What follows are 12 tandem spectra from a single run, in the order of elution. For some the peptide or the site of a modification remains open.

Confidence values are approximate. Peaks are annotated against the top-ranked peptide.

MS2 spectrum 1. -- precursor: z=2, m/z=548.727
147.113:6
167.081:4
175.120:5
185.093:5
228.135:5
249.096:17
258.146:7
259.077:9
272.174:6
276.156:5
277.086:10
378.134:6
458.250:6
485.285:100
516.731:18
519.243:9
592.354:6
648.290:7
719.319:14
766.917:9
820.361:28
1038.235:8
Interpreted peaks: 147.11 (y_1) | 276.16 (y_2) | 519.24 (y_4) | 648.29 (y_5) | 719.32 (y_6) | 820.36 (y_7) | 277.09 (b_2) | 378.13 (b_3) | 258.15 (y_2-H2O) | 259.08 (b_2-H2O) | 516.73 (prec-CH4SO 2+)
Candidate: M[Oxidation]ETAEENEK (prob. 0.99)
Modified residues: oxidation on M1

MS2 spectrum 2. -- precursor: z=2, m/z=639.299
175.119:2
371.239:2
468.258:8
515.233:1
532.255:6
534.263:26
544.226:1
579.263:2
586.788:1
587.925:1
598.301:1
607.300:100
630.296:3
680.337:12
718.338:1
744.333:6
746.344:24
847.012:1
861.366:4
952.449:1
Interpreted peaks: 175.12 (y_1) | 534.26 (y_5) | 746.34 (y_7) | 861.37 (y_8) | 532.26 (b_4) | 744.33 (b_6) | 468.26 (b_4-CH4SO) | 515.23 (b_4-NH3) | 680.34 (b_6-CH4SO) | 952.45 (b_9-CH4SO) | 607.30 (prec-CH4SO 2+) | 630.30 (prec-H2O 2+)
Candidate: IM[Oxidation]RDPDTGNSR (prob. 0.90)
Modified residues: oxidation on M2

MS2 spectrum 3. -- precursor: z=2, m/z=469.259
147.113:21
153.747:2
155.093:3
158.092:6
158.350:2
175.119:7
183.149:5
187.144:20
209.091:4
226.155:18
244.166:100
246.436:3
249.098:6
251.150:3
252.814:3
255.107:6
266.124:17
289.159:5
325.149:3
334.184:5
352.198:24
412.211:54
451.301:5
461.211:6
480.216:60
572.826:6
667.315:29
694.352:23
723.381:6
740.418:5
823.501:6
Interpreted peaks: 147.11 (y_1) | 244.17 (y_2) | 723.38 (y_6) | 352.20 (b_3) | 694.35 (b_6) | 226.16 (y_2-H2O) | 334.18 (b_3-H2O) | 187.14 (a_2) | 251.15 (IH internal) | 266.12 (HQ internal)
Candidate: TIHQVDPK (prob. 0.60)

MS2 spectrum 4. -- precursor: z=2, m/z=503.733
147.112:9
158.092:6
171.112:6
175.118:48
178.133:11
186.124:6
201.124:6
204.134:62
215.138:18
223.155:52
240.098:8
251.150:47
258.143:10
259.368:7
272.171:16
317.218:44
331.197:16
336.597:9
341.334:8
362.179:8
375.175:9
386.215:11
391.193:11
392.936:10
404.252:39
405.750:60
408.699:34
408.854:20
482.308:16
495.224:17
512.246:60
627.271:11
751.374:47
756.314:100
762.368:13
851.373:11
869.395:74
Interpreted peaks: 175.12 (y_1) | 512.25 (y_4) | 627.27 (y_5) | 756.31 (y_6) | 869.40 (y_7) | 251.15 (b_2) | 495.22 (b_4) | 158.09 (y_1-NH3) | 362.18 (b_3-H2O) | 223.16 (a_2)
Candidate: HLEDYSSR (prob. 0.90)
Modified residues: none

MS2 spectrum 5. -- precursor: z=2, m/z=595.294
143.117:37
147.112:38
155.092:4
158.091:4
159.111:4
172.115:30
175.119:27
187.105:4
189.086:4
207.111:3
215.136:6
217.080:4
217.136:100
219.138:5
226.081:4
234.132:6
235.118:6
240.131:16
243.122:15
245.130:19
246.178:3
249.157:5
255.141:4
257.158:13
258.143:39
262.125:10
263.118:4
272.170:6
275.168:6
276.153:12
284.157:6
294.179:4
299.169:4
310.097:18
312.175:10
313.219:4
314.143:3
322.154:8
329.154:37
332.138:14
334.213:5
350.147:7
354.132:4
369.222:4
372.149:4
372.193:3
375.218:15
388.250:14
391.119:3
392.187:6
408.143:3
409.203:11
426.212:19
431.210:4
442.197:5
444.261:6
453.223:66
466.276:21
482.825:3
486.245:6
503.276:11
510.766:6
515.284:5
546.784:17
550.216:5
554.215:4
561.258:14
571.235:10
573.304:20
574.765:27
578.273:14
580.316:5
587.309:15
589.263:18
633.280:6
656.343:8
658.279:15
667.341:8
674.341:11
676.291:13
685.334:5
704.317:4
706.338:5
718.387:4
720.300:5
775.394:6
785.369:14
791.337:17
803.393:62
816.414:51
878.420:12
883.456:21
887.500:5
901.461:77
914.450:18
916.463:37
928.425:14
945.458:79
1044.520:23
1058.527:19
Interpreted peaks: 147.11 (y_1) | 276.15 (y_2) | 375.22 (y_3) | 503.28 (y_4) | 816.41 (y_7) | 945.46 (y_8) | 1058.53 (y_9) | 245.13 (b_2) | 914.45 (b_8) | 258.14 (y_2-H2O) | 486.25 (y_4-NH3) | 685.33 (y_6-NH3) | 928.43 (y_8-NH3) | 217.14 (a_2) | 299.17 (AQV internal) | 314.14 (NQA internal) | 372.15 (ENQ internal)
Candidate: MLENQAQVEK (prob. 0.70)
Likely interfering peptide: RGDPYSEGDSTALKPHSNPPPR/4 at m/z 595.29, with 175.12 (y_1) | 272.17 (y_2) | 329.15 (b_3) | 369.22 (y_3) | 466.28 (y_4) | 580.32 (y_5) | 901.46 (y_8)

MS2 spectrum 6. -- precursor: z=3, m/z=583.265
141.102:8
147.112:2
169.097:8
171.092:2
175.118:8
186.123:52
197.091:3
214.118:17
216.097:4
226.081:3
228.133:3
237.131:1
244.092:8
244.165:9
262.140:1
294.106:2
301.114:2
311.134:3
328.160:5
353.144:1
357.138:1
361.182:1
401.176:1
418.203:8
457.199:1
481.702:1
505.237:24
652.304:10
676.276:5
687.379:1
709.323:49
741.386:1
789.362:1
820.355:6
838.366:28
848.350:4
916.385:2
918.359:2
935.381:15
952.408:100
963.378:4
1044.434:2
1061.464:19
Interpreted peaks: nothing assigned
Candidate: no peptide assigned
Part of the spectrum fits: NVNEGFSGGER/2 at m/z 583.27, with 175.12 (y_1) | 214.12 (b_2) | 328.16 (b_3) | 361.18 (y_3) | 418.20 (y_4) | 505.24 (y_5) | 652.30 (y_6) | 709.32 (y_7) | 838.37 (y_8) | 952.41 (y_9)

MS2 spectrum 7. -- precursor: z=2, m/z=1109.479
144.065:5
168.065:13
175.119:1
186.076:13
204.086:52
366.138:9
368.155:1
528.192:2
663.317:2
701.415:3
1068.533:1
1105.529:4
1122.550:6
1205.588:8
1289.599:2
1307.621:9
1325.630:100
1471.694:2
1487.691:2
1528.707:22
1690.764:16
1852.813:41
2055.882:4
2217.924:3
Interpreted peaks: nothing assigned
Candidate: unidentified

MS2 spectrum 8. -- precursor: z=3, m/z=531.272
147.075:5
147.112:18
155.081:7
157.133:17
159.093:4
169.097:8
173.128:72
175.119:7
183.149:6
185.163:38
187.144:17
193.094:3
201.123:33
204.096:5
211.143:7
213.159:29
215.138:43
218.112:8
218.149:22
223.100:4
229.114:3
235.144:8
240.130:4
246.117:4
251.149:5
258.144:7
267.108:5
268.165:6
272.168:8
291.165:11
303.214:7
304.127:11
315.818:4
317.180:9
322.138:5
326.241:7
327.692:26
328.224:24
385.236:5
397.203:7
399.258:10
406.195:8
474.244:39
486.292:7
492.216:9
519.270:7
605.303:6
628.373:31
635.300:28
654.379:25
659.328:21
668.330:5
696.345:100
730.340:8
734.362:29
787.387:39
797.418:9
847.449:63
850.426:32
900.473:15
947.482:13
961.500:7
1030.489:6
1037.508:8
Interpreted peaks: 175.12 (y_1) | 272.17 (y_2) | 659.33 (y_5) | 787.39 (y_6) | 900.47 (y_7) | 519.27 (y_8 2+) | 696.35 (y_12 2+) | 201.12 (b_2) | 258.14 (b_3) | 173.13 (a_2) | 268.17 (LGP internal)
Candidate: SLGPAEHLQMQQPR (prob. 0.90)
Modified residues: none

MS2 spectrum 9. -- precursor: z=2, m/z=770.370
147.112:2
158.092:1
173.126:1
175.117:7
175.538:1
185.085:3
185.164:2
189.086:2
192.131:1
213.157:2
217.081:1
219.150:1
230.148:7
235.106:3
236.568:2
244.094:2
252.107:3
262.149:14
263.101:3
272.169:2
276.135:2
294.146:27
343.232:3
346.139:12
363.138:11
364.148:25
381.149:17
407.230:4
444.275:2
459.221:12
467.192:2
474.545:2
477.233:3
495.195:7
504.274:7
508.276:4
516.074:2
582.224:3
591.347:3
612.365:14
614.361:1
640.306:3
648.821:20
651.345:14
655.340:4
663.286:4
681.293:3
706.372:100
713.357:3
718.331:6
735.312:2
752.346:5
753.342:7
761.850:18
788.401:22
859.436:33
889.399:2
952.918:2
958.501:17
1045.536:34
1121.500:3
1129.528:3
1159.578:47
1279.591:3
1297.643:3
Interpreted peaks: 175.12 (y_1) | 262.15 (y_2) | 504.27 (y_4) | 651.35 (y_5) | 788.40 (y_6) | 859.44 (y_7) | 958.50 (y_8) | 1045.54 (y_9) | 1159.58 (y_10) | 648.82 (y_11 2+) | 244.09 (b_2) | 381.15 (b_3) | 495.20 (b_4) | 582.22 (b_5) | 681.29 (b_6) | 889.40 (b_8) | 158.09 (y_1-NH3) | 1279.59 (y_11-NH3) | 640.31 (y_11-NH3 2+) | 363.14 (b_3-H2O) | 663.29 (b_6-H2O) | 735.31 (b_7-NH3) | 761.85 (prec-NH3 2+) | 189.09 (ES-CO internal) | 217.08 (ES internal) | 252.11 (HN internal) | 477.23 (FLES internal)
Candidate: DQHNSVAHFLESR (prob. 0.99)
Modified residues: none

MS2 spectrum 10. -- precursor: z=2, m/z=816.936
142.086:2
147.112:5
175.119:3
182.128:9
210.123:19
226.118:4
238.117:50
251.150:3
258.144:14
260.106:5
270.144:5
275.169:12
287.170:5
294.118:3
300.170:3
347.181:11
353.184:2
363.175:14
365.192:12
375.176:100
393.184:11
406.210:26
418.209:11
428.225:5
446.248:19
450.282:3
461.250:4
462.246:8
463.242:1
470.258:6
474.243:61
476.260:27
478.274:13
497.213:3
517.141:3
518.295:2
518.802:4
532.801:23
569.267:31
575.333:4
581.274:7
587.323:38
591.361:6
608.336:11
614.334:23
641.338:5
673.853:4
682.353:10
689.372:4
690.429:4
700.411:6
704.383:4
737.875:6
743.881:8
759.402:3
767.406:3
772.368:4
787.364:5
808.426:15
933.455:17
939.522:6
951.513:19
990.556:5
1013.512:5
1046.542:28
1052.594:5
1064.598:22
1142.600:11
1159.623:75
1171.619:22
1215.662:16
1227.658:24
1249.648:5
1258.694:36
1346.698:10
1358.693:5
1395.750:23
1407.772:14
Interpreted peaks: nothing assigned
Candidate: no reliable match

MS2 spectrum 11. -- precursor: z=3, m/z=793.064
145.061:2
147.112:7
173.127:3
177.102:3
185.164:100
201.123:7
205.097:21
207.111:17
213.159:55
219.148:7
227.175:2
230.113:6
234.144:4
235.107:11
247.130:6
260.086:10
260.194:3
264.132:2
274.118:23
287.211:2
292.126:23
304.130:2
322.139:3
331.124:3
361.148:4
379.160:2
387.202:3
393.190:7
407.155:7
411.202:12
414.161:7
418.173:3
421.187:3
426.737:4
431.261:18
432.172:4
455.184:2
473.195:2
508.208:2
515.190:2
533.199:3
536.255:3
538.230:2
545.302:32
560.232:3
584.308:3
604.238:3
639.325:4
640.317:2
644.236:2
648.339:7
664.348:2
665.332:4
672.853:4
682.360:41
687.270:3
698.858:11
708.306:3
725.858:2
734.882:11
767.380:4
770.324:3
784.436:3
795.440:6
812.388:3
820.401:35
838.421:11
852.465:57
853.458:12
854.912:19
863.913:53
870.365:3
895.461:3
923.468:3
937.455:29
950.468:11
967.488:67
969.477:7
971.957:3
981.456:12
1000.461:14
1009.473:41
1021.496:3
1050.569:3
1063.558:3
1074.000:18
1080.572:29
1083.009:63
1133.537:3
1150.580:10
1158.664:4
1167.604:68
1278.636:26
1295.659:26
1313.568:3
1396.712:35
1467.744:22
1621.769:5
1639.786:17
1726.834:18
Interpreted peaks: nothing assigned
Candidate: none found

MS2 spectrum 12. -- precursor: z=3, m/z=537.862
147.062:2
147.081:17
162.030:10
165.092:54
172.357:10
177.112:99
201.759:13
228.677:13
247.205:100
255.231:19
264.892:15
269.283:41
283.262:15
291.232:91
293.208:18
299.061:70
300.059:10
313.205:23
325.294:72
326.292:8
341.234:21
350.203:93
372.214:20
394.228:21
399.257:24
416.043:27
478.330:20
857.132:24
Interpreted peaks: nothing assigned
Candidate: unknown

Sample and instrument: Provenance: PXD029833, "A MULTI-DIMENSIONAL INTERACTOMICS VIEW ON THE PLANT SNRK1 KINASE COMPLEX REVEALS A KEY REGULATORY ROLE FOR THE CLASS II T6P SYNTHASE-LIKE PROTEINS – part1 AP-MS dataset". Source species: Arabidopsis thaliana. Proteolysis was carried out with trypsin.